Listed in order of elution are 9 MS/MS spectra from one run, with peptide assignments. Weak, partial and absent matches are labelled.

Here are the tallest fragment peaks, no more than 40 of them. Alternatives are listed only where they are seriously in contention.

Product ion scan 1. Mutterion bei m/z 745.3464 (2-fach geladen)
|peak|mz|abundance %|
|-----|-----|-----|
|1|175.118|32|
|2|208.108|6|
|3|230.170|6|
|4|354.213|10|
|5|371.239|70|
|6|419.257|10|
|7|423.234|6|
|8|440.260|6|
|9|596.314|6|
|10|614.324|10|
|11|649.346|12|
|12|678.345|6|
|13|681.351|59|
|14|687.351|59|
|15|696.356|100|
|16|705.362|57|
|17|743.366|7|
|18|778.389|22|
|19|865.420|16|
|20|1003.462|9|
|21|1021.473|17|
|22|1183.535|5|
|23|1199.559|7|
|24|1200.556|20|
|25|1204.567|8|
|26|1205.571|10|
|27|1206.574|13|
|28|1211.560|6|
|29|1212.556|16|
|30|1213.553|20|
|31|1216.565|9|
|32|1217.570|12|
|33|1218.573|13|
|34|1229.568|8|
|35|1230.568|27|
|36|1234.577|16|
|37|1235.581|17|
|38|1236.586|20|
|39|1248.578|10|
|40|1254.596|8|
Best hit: [+304.2071]-NTEESSS[+79.9663]PVR
Posterior probability: 98%
Could also be: n/a
Chemical formula: C51[13C]7H98N15[15N]2O26P | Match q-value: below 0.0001 | Protein match: Zinc finger CCCH domain-containing protein 13 (ZC3H13, Q5T200) | Location: 104-113 | Species: Homo sapiens | Precursor neutral mass: 1488.678 Da
Ions assigned: 696.356 precursor-H3PO4²⁺, 371.239 y(3), 175.118 y(1), 778.389 b(4), 1021.473 b(7)-H3PO4, 865.420 b(5), 649.346 b(3), 354.213 y(3)-NH3, 419.257 b(1), 614.324 y(6)-H3PO4, 743.366 y(7)-H3PO4, 440.260 y(4)-H3PO4

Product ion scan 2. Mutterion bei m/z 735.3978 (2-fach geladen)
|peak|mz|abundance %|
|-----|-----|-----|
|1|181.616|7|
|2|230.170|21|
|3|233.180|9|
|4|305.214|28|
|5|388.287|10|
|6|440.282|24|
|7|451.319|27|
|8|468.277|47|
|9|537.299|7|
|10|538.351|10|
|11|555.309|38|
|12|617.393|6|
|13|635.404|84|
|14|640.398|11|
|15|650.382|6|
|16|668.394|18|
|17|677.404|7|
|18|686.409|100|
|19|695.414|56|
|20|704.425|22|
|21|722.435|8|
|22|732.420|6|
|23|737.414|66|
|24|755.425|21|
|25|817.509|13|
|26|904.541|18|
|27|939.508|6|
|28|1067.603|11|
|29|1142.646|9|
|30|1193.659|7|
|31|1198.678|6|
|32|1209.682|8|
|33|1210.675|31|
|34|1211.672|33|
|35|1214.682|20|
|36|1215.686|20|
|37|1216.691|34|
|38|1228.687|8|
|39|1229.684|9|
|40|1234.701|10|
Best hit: [+304.2071]-YSLS[+79.9663]PSK[+304.2071]
Posterior probability: 99%
Could also be: n/a
Chemical formula: C51[13C]14H107N10[15N]4O21P | Precursor neutral mass: 1468.781 Da
Ions assigned: 686.409 precursor-H3PO4²⁺, 635.404 y(3), 737.414 b(4)-H3PO4, 468.277 b(1), 555.309 b(2), 305.214 cleaved tag, 451.319 y(1), 440.282 a(1), 704.425 y(4)-H3PO4, 904.541 y(6)-H3PO4, 668.394 b(3), 817.509 y(5)-H3PO4, 640.398 a(3), 538.351 y(2), 537.299 b(2)-H2O, 650.382 b(3)-H2O, 617.393 y(3)-H2O

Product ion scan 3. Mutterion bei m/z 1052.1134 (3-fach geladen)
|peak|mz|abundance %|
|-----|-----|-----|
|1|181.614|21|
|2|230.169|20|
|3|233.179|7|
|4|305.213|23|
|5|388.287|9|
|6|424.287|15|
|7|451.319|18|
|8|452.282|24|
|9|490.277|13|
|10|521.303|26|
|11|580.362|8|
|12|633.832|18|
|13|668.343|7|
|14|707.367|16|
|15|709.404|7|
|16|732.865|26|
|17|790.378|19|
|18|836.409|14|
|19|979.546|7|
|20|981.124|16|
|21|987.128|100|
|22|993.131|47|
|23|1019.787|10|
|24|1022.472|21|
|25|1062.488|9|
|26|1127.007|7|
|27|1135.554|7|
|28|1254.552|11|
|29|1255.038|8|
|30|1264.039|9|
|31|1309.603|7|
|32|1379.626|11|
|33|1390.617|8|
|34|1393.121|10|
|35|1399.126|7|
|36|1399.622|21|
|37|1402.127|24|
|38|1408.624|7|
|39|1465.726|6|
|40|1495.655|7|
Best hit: [+304.2071]-FS[+79.9663]GEEGEIEDDES[+79.9663]GTENREEK[+304.2071]
Posterior probability: 95%
Could also be: [+304.2071]-FS[+79.9663]GEEGEIEDDESGT[+79.9663]ENREEK[+304.2071] (prob. 5%)
Too few site-determining ions to place the modification firmly.
Chemical formula: C111[13C]14H196N28[15N]4O58P2 | Protein match: Thyroid hormone receptor-associated protein 3 (THRAP3, Q9Y2W1) | Location: 927-947 | Species: Homo sapiens | Precursor neutral mass: 3153.318 Da
Ions assigned (best match): 732.865 y(10)-H3PO4²⁺, 521.303 b(2)-H3PO4, 452.282 b(1), 305.213 cleaved tag, 1022.472 b(7)-H3PO4, 790.378 y(11)-H3PO4²⁺, 633.832 y(8)²⁺, 451.319 y(1), 707.367 b(4)-H3PO4, 424.287 a(1), 836.409 b(5)-H3PO4, 490.277 y(5)²⁺, 1379.626 b(10)-H3PO4, 580.362 y(2), 709.404 y(3), 1135.554 b(8)-H3PO4, 979.546 y(5), 668.343 y(9)-H3PO4²⁺

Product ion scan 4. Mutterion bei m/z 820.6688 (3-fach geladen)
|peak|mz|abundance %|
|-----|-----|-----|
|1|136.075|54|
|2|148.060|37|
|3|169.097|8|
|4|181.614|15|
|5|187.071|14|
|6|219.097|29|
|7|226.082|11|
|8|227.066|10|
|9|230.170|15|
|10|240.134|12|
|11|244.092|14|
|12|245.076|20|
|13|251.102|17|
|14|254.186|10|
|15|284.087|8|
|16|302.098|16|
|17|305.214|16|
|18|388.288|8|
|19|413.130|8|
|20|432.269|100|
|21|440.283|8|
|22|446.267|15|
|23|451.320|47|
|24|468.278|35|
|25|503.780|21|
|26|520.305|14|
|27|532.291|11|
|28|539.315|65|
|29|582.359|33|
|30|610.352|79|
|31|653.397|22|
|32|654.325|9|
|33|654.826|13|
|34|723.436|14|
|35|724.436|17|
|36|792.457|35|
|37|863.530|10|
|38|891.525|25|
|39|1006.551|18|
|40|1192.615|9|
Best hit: [+304.2071]-YAALS[+79.9663]VDGEDENEGEDYAE
Posterior probability: 99%
Could also be: n/a
Chemical formula: C94[13C]7H148N21[15N]2O46P | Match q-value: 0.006 | Protein match: Eukaryotic translation initiation factor 4B (EIF4B, P23588) | Location: 593-611 | Species: Homo sapiens | Precursor neutral mass: 2458.985 Da
Ions assigned: 610.352 b(3), 539.315 b(2), 136.075 Y immonium, 148.060 y(1), 792.457 b(5)-H3PO4, 468.278 b(1), 582.359 a(3), 219.097 y(2), 891.525 b(6)-H3PO4, 245.076 int. ED, 1006.551 b(7)-H3PO4, 302.098 int. DGE, 305.214 cleaved tag, 187.071 int. GE, 244.092 int. EN, 723.436 b(4), 226.082 int. EN-H2O, 227.066 int. ED-H2O, 1192.615 b(9)-H3PO4, 284.087 int. DGE-H2O, 440.283 a(1)

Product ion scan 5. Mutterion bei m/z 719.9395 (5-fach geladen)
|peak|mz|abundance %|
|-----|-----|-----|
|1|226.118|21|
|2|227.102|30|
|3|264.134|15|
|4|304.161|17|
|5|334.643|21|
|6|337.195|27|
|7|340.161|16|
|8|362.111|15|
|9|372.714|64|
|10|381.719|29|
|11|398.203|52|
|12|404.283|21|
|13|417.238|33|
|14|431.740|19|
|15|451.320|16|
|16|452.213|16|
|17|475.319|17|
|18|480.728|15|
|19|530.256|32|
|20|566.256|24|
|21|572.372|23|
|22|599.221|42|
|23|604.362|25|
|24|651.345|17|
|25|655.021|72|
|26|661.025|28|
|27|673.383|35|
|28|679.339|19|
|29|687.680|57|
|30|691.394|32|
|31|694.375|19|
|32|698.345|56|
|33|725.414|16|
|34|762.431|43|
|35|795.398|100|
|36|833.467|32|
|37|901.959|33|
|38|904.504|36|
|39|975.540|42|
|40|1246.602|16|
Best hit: [+304.2071]-VAESAAAAPQGGPELPPS[+79.9663]PAS[+79.9663]PPEQPPAPEER
Posterior probability: 90%
Could also be: n/a
Chemical formula: C144[13C]7H238N38[15N]2O57P2 | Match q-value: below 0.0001 | Protein match: PWWP domain-containing protein 2A (PWWP2A, Q96N64) | Location: 99-130 | Species: Homo sapiens | Precursor neutral mass: 3594.661 Da
Ions assigned: 795.398 y(7), 698.345 y(6), 398.203 y(7)²⁺, 762.431 b(5), 975.540 b(8), 904.504 b(7), 673.383 b(4)-H2O, 833.467 b(6), 530.256 y(4), 691.394 b(4), 227.102 int. PE, 604.362 b(3), 566.256 int. PQGGPE, 404.283 b(1), 226.118 int. PQ, 475.319 b(2), 304.161 y(2), 340.161 int. PQGG, 1246.602 y(11), 452.213 int. PPEQ, 362.111 int. PPS[+79.9663]

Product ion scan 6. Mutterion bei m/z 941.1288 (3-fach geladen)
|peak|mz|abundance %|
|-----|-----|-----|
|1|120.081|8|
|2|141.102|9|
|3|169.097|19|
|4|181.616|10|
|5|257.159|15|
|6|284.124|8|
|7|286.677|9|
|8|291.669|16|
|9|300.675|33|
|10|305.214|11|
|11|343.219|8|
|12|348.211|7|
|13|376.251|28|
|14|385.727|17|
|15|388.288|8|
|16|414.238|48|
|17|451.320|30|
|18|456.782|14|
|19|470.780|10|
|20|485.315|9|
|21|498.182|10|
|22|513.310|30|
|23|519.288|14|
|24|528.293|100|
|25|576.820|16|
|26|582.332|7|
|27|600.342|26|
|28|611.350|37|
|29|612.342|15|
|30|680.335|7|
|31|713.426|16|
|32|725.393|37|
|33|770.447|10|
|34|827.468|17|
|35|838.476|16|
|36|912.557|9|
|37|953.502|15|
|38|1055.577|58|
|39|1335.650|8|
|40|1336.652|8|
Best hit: [+304.2071]-AHSLGGLDPAFTS[+79.9663]TEDLNC[+57.0215]K[+304.2071]
Posterior probability: 55%
Could also be: [+304.2071]-AHSLGGLDPAFT[+79.9663]STEDLNC[+57.0215]K[+304.2071] (prob. 25%); [+304.2071]-AHSLGGLDPAFTST[+79.9663]EDLNC[+57.0215]K[+304.2071] (prob. 20%)
Too few site-determining ions to place the modification firmly.
Protein match: Signal-induced proliferation-associated 1-like protein 3 (SIPA1L3, O60292) | Location: 389-408 | Species: Homo sapiens | Precursor neutral mass: 2820.365 Da
Ions assigned (best match): 528.293 b(8)²⁺, 1055.577 b(8), 414.238 b(6)²⁺, 725.393 y(3), 611.350 y(2), 300.675 b(3)²⁺, 451.320 y(1), 513.310 b(2), 376.251 b(1), 600.342 b(3), 169.097 int. PA, 827.468 b(6), 385.727 b(5)²⁺, 713.426 b(4), 291.669 b(3)-H2O²⁺, 576.820 b(9)²⁺, 838.476 y(4), 257.159 b(2)²⁺, 953.502 y(5), 612.342 b(10)²⁺, 519.288 b(8)-H2O²⁺, 305.214 cleaved tag, 770.447 b(5), 470.780 b(7)²⁺, 141.102 int. PA-CO, 485.315 a(2), 120.081 F immonium, 284.124 int. DPA, 348.211 b(4)-H2O²⁺, 582.332 b(3)-H2O

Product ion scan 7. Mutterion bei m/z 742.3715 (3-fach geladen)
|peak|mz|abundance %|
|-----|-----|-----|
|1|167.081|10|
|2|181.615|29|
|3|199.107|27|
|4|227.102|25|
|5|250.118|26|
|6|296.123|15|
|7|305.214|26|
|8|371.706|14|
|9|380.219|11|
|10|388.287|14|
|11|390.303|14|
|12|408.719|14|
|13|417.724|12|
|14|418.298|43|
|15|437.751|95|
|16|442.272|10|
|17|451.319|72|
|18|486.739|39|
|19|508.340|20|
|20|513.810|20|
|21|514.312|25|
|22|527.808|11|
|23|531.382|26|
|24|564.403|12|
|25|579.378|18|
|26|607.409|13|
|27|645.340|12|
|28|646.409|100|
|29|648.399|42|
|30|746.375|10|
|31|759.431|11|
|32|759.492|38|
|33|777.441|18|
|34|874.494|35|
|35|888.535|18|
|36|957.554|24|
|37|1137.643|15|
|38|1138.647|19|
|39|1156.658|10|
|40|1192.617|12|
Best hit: [+304.2071]-LIDLES[+79.9663]PTPES[+79.9663]QK[+304.2071]
Posterior probability: 98%
Could also be: n/a
Chemical formula: C79[13C]14H157N17[15N]4O36P2 | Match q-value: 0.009 | Protein match: Signal-induced proliferation-associated 1-like protein 1 (SIPA1L1, O43166) | Location: 1544-1556 | Species: Homo sapiens | Precursor neutral mass: 2224.093 Da
Ions assigned: 646.409 b(3), 437.751 y(5)-H3PO4²⁺, 451.319 y(1), 418.298 b(1), 648.399 y(3)-H3PO4, 486.739 y(5)²⁺, 759.492 b(4), 874.494 y(5)-H3PO4, 199.107 int. PT, 531.382 b(2), 305.214 cleaved tag, 227.102 int. PE, 957.554 b(6)-H3PO4, 777.441 y(4)-H3PO4, 888.535 b(5), 579.378 y(2), 390.303 a(1), 746.375 y(3)

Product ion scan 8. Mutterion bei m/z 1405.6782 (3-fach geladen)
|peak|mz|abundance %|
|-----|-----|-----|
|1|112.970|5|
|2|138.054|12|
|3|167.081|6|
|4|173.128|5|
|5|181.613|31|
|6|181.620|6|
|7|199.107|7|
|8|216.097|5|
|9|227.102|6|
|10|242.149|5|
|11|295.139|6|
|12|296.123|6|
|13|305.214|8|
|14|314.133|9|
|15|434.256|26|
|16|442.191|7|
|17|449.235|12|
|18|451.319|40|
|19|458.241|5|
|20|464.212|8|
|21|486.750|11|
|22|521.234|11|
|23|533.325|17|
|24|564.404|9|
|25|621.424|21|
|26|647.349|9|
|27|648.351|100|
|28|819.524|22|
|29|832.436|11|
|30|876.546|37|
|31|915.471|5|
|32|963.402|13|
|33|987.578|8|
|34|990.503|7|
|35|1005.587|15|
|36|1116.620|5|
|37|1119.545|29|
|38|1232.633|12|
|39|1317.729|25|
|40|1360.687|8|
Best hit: [+304.2071]-EVDPSTGELQS[+79.9663]LQMPESEGPSSLDPSQEGPTGLK[+304.2071]
Posterior probability: 25%
Could also be: [+304.2071]-EVDPSTGELQSLQMPESEGPSS[+79.9663]LDPSQEGPTGLK[+304.2071] (prob. 20%); [+304.2071]-EVDPSTGELQSLQMPESEGPS[+79.9663]SLDPSQEGPTGLK[+304.2071] (prob. 20%); [+304.2071]-EVDPSTGELQSLQMPES[+79.9663]EGPSSLDPSQEGPTGLK[+304.2071] (prob. 20%)
Too few site-determining ions to place the modification firmly.
Protein match: Sequestosome-1 (SQSTM1, Q13501) | Location: 345-378 | Species: Homo sapiens | Precursor neutral mass: 4214.013 Da
Ions assigned (best match): 648.351 b(3), 451.319 y(1), 876.546 y(6), 1119.545 b(8), 434.256 b(1), 1317.729 y(10), 819.524 y(5), 621.424 y(3), 533.325 b(2), 1005.587 y(7), 1232.633 b(9), 832.436 b(5), 564.404 y(2), 314.133 int. PES, 1360.687 b(10), 305.214 cleaved tag, 987.578 y(7)-H2O, 990.503 b(7), 442.191 int. PSQE, 199.107 int. PT, 227.102 int. PE, 296.123 int. PES-H2O, 216.097 int. SQ, 915.471 b(6)-H2O, 1116.620 y(8)-NH3, 242.149 int. LQ

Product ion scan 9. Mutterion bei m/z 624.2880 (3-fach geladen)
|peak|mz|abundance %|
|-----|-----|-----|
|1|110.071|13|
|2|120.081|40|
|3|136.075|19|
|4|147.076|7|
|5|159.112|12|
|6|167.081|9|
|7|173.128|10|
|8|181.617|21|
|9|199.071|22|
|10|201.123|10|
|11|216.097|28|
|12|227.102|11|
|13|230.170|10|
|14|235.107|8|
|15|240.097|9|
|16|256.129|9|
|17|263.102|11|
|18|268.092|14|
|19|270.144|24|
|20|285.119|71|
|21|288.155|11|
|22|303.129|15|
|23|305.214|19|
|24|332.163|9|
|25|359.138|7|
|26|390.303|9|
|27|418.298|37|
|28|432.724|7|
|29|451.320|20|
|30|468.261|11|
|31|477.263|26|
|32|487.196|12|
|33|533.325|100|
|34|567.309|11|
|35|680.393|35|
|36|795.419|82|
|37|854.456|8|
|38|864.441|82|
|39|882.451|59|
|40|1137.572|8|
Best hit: [+304.2071]-IDFDSVSSIMASS[+79.9663]Q
Posterior probability: 70%
Could also be: [+304.2071]-IDFDSVSSIMAS[+79.9663]SQ (prob. 15%); [+304.2071]-IDFDSVS[+79.9663]SIMASSQ (prob. 10%)
Too few site-determining ions to place the modification firmly.
Protein match: Eukaryotic translation initiation factor 3 subunit K (EIF3K, Q9UBQ5) | Location: 205-218 | Species: Homo sapiens | Precursor neutral mass: 1869.842 Da
Ions assigned (best match): 533.325 b(2), 795.419 b(4), 864.441 b(5)-H2O, 882.451 b(5), 120.081 F immonium, 418.298 b(1), 680.393 b(3), 216.097 y(2)-H3PO4, 270.144 int. SSI-H2O, 305.214 cleaved tag, 303.129 y(3)-H3PO4, 288.155 int. SSI, 263.102 int. DF, 173.128 int. SI-CO, 201.123 int. SI, 390.303 a(1), 332.163 int. SIM, 854.456 a(5), 1137.572 b(8)-H2O, 235.107 int. DF-CO, 147.076 y(1)

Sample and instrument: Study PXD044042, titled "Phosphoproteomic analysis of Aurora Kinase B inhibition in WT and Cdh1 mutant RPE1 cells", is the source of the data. Taxon: Homo sapiens. Experimental condition: strain: RPE1; material: cells; tmt mix: wild type and Cdh1 mutant, barasertib and untreated. Protease for the digest: trypsin. Acquired on Orbitrap Eclipse with HCD.